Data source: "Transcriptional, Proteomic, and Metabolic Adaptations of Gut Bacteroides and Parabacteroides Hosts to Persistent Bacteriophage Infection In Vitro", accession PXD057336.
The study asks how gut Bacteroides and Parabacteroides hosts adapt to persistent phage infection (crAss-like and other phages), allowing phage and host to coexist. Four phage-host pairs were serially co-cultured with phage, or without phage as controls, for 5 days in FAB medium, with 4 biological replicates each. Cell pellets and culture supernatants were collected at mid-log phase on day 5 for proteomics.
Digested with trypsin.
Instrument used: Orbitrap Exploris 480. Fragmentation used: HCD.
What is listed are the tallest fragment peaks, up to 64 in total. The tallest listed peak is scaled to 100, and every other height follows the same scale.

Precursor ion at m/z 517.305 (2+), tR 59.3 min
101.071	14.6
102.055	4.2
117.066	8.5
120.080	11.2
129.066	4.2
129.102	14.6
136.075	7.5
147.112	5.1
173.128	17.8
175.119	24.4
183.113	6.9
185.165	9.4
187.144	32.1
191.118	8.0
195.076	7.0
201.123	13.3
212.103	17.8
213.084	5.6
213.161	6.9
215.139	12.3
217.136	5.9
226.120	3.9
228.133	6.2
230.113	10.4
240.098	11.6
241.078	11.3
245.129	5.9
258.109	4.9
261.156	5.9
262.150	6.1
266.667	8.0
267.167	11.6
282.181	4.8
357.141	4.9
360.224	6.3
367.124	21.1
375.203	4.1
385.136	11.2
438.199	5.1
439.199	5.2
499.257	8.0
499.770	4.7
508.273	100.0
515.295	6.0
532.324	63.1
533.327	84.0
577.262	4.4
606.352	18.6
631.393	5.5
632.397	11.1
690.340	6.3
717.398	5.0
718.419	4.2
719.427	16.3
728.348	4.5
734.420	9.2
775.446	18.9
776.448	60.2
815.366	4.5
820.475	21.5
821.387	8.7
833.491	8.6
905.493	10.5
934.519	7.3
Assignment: VTVQFVVNK - 90%
Elemental formula: C48H80N12O13; Matched intensity: 17%; Cleavages seen: 7 of 8; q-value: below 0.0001; Observed mass: 1032.595 Da; Order not shown by the fragments: F5-V6
Assignments:
101.071	14.6 (imm(Q))
102.055	4.2 (unknown)
117.066	8.5 (unknown)
120.080	11.2 (imm(F))
129.066	4.2 (unknown)
129.102	14.6 (y1-H2O)
136.075	7.5 (unknown)
147.112	5.1 (y1)
173.128	17.8 (a2)
175.119	24.4 (unknown)
183.113	6.9 (b2-H2O)
185.165	9.4 (unknown)
187.144	32.1 (unknown)
191.118	8.0 (unknown)
195.076	7.0 (unknown)
201.123	13.3 (b2)
212.103	17.8 (unknown)
213.084	5.6 (unknown)
213.161	6.9 (unknown)
215.139	12.3 (unknown)
217.136	5.9 (unknown)
226.120	3.9 (unknown)
228.133	6.2 (unknown)
230.113	10.4 (unknown)
240.098	11.6 (unknown)
241.078	11.3 (unknown)
245.129	5.9 (unknown)
258.109	4.9 (unknown)
261.156	5.9 (y2)
262.150	6.1 (unknown)
266.667	8.0 (unknown)
267.167	11.6 (unknown)
282.181	4.8 (b3-H2O)
357.141	4.9 (unknown)
360.224	6.3 (y3)
367.124	21.1 (unknown)
375.203	4.1 (unknown)
385.136	11.2 (unknown)
438.199	5.1 (unknown)
439.199	5.2 (unknown)
499.257	8.0 (unknown)
499.770	4.7 (unknown)
508.273	100.0 (unknown)
515.295	6.0 (unknown)
532.324	63.1 (unknown)
533.327	84.0 (unknown)
577.262	4.4 (unknown)
606.352	18.6 (y5)
631.393	5.5 (unknown)
632.397	11.1 (unknown)
690.340	6.3 (unknown)
717.398	5.0 (y6-NH3)
718.419	4.2 (unknown)
719.427	16.3 (unknown)
728.348	4.5 (unknown)
734.420	9.2 (y6)
775.446	18.9 (unknown)
776.448	60.2 (unknown)
815.366	4.5 (unknown)
820.475	21.5 (unknown)
821.387	8.7 (unknown)
833.491	8.6 (y7)
905.493	10.5 (unknown)
934.519	7.3 (y8)
Probably mixed in: QEGSVPFIR/2 at m/z 516.78, with 175.119 -> y1, 258.109 -> b2, 532.324 -> y4, 631.393 -> y5, 718.419 -> y6, 775.446 -> y7